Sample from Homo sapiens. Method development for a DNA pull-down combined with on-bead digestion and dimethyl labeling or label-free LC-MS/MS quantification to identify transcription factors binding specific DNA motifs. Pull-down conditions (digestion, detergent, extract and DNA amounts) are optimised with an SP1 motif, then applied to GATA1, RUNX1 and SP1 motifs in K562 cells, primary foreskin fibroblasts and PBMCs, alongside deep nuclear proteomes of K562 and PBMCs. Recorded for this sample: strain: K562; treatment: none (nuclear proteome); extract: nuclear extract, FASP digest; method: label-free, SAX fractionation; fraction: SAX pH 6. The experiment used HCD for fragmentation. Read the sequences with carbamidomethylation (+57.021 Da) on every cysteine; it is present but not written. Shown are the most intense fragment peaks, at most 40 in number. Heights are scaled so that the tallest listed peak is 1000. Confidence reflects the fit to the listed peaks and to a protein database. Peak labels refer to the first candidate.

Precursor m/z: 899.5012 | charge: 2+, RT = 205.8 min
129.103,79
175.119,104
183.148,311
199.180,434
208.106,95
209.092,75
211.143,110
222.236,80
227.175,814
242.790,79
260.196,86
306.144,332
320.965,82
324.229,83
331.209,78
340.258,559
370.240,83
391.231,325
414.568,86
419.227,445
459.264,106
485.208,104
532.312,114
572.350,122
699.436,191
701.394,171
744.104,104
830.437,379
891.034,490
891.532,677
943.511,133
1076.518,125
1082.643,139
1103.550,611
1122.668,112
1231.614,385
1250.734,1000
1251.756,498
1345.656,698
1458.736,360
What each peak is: y1 at 175.119, a2 at 199.180, b2 at 227.175, y3 at 331.209, b3 at 340.258, y4 at 459.264, y5 at 572.350, y6 at 701.394, y7 at 830.437, y8 at 943.511, y9 at 1103.550, y10 at 1231.614, y11 at 1345.656, y12 at 1458.736
Ranked matches:
#1 LLLLNQCLEELQGVR	0.99
Chemical formula: C78H136N22O24S
Theoretical neutral mass: 1796.9819 Da
Explained intensity: 46%
Bond coverage: 12 of 14
Precursor neutral mass: 1796.988 Da